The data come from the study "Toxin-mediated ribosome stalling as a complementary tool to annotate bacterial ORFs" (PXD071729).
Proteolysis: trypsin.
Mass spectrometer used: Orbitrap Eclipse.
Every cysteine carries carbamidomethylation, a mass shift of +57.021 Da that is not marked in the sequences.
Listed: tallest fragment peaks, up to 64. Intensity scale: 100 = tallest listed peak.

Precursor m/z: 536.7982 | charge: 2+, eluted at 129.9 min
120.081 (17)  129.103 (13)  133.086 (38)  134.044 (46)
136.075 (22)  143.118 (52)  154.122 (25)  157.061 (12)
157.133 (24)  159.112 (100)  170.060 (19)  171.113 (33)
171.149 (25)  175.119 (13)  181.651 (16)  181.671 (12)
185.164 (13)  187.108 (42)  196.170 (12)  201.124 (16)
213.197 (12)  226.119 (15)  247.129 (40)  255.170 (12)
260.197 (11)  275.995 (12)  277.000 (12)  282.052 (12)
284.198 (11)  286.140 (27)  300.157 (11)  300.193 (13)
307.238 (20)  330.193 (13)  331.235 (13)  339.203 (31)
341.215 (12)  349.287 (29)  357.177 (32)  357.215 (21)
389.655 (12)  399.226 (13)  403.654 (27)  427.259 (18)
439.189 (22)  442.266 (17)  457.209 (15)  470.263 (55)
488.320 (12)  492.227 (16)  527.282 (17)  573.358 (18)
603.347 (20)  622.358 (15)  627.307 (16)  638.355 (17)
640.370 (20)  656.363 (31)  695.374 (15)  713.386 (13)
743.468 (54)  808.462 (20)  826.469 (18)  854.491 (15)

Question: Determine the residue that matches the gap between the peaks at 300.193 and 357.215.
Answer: Taking the difference yields 57.022, in agreement with glycine (G), residue mass 57.021.

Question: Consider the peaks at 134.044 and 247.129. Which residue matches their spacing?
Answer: A gap of 113.085 fits leucine or isoleucine (L/I), residue mass 113.084.

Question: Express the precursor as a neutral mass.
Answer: Using (m/z − 1.00728) × 2, the mass is 1071.582 Da.

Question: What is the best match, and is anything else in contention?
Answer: {"SVLGLADLGLD": "95%"}

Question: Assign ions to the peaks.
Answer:
159.112	a2
134.044	y1
187.108	b2
247.129	y2
357.177	internal GLAD
339.203	b4-18
656.363	b7
286.140	y3-18
357.215	b4
808.462	b9-18
826.469	b9
638.355	b7-18
300.193	b3
399.226	y4-18
300.157	internal LAD
284.198	internal LGL